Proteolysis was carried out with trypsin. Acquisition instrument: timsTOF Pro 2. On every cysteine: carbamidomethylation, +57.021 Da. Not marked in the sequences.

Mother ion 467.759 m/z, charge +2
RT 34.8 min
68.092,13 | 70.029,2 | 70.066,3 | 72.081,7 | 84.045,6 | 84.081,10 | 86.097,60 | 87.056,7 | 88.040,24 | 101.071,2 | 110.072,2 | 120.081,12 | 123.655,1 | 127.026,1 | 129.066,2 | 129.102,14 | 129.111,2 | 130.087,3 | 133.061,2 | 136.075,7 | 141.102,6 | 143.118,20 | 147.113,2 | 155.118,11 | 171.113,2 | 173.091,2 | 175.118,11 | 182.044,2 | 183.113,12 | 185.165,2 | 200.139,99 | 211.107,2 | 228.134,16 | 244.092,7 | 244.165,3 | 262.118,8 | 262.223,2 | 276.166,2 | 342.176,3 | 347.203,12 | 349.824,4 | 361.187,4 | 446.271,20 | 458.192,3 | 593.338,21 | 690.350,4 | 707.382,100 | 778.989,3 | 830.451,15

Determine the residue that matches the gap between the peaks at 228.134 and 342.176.
The distance between the peaks is 114.042, which fits the residue mass of asparagine (N), 114.043.

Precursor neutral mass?
Evaluating 2 × (m/z − 1.00728) gives 933.503 Da.

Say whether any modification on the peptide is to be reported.
Negative.

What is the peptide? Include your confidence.
NINFVATR
ID confidence: 0.99
Lower-ranked matches: none

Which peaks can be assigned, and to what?
mz,ion
72.081,immonium V
86.097,immonium L/I
87.056,a1
120.081,immonium F
143.118,internal VA-28
171.113,internal VA
173.091,internal AT
175.118,y1
200.139,a2
211.107,b2-17
228.134,b2
262.118,internal NF
276.166,y2
342.176,b3
347.203,y3
361.187,internal NFV
446.271,y4
593.338,y5
690.350,y6-17
707.382,y6

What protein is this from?
PHD-type domain-containing protein (GSPATT00011606001, A0CYY8), residues 244 to 251.

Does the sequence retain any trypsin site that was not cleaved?
The peptide contains none.